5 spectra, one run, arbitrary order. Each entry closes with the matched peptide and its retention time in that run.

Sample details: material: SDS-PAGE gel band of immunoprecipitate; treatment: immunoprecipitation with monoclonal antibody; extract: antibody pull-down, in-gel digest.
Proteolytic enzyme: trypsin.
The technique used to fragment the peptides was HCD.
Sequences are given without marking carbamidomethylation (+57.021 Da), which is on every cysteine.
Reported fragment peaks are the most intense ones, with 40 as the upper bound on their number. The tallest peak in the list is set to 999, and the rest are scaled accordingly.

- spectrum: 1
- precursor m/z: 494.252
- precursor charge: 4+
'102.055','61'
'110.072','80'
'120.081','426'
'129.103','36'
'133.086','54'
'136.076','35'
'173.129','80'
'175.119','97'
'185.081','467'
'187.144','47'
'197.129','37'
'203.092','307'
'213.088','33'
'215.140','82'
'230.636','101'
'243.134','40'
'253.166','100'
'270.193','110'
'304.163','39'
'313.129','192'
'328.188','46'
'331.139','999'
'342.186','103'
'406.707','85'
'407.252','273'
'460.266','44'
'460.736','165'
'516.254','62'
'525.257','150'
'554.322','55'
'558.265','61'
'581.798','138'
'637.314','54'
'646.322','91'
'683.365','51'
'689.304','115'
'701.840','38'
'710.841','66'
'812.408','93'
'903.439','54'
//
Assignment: LRHFEELETIMDRER
Match confidence: firm, 99%
Ions assigned:
175.12	y1 +R
304.16	y2 +E
460.27	y3 +R
230.64	y3++
460.74	y7++
525.26	y8++ +E
581.80	y9++ +L
646.32	y10++ +E
710.84	y11++ +E
270.19	b2 +LR
407.25	b3 +H
554.32	b4 +F
683.37	b5 +E
342.19	b5++
812.41	b6 +E
406.71	b6++
558.27	y4-NH3
689.30	y5-NH3
903.44	y7-NH3
516.25	y8-H2O++
637.31	y10-H2O++
701.84	y11-H2O++
253.17	b2-NH3
187.14	internal TI-CO
197.13	internal TI-H2O
215.14	internal TI
243.13	internal EL
102.06	Imm-E
110.07	Imm-H
120.08	Imm-F
RT: 61.1 min

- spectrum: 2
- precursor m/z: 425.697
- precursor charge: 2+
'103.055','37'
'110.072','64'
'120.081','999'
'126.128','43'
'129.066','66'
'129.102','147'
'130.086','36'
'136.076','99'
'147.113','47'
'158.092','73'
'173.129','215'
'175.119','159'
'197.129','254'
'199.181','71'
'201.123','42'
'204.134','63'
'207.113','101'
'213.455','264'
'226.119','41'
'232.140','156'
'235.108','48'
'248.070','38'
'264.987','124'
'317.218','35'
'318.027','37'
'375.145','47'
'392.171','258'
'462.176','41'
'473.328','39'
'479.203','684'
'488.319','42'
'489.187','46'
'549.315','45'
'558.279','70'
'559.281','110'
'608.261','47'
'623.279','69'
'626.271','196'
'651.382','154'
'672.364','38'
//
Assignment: [Gln->pyro-Glu]-QIFSCGR
Match confidence: firm, 99%
Ions assigned:
175.12	y1 +R
232.14	y2 +G
392.17	y3 +C
479.20	y4 +S
626.27	y5 +F
158.09	y1-NH3
375.15	y3-NH3
462.18	y4-NH3
608.26	y5-H2O
207.11	b2-H2O
197.13	a2
235.11	internal FS
248.07	internal SC
120.08	Imm-F
RT: 40.4 min

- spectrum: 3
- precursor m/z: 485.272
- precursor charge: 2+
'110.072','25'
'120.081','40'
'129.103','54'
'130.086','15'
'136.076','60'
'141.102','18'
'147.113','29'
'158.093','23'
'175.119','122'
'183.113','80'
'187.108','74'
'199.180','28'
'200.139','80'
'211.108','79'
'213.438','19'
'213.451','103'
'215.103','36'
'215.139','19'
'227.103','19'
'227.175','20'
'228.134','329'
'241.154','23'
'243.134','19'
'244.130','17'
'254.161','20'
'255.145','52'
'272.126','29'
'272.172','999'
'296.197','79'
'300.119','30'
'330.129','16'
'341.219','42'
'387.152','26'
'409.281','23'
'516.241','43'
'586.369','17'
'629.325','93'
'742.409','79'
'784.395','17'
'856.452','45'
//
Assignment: LNILEDPR
Match confidence: firm, 99%
Ions assigned:
175.12	y1 +R
272.17	y2 +P
516.24	y4 +ED
629.33	y5 +L
742.41	y6 +I
856.45	y7 +N
228.13	b2 +LN
341.22	b3 +I
158.09	y1-NH3
254.16	y2-H2O
255.15	y2-NH3
211.11	b2-NH3
200.14	a2
199.18	internal IL-CO
215.14	internal LE-CO
227.18	internal IL
243.13	internal LE
RT: 39.8 min

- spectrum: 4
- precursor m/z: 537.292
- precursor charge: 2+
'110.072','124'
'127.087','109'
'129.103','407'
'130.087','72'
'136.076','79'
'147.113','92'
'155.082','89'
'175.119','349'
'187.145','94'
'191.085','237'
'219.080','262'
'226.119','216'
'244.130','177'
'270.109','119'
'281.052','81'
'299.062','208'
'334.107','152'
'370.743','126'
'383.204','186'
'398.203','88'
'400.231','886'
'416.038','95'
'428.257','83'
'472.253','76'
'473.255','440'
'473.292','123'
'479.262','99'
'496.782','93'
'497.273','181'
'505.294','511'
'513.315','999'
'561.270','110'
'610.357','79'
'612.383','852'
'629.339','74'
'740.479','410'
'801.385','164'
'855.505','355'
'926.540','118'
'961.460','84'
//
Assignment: M[Oxidation]ADKVLPQR
Match confidence: firm, 99%
Ions assigned:
175.12	y1 +R
400.23	y3 +PQ
513.32	y4 +L
612.38	y5 +V
740.48	y6 +K
370.74	y6++
855.51	y7 +D
428.26	y7++
926.54	y8 +A
219.08	b2 +M[Oxidation]A
334.11	b3 +D
561.27	b5 +KV
383.20	y3-NH3
155.08	b2-CH4SO
270.11	b3-CH4SO
398.20	b4-CH4SO
497.27	b5-CH4SO
610.36	b6-CH4SO
191.09	a2
505.29	parent-CH4SO++
226.12	internal PQ
244.13	internal DK
RT: 22.7 min

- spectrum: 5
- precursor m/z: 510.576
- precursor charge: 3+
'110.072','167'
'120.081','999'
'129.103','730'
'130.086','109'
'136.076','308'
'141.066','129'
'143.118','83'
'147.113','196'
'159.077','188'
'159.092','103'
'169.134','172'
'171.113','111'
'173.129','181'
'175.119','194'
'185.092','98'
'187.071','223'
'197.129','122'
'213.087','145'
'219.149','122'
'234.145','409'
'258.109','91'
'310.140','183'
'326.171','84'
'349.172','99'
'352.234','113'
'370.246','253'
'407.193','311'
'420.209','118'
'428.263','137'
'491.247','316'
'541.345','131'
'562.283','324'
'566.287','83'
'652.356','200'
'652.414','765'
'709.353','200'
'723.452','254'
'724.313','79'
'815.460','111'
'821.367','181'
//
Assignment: GEDPPPDIFAAADSK
Match confidence: firm, 99%
Ions assigned:
147.11	y1 +K
234.15	y2 +S
349.17	y3 +D
420.21	y4 +A
491.25	y5 +A
562.28	y6 +A
709.35	y7 +F
566.29	y11++
187.07	b2 +GE
821.37	b8
129.10	y1-H2O
130.09	y1-NH3
159.08	a2
258.11	internal AAD
310.14	internal DPP
326.17	internal PDI
407.19	internal DPPP
120.08	Imm-F
RT: 44.3 min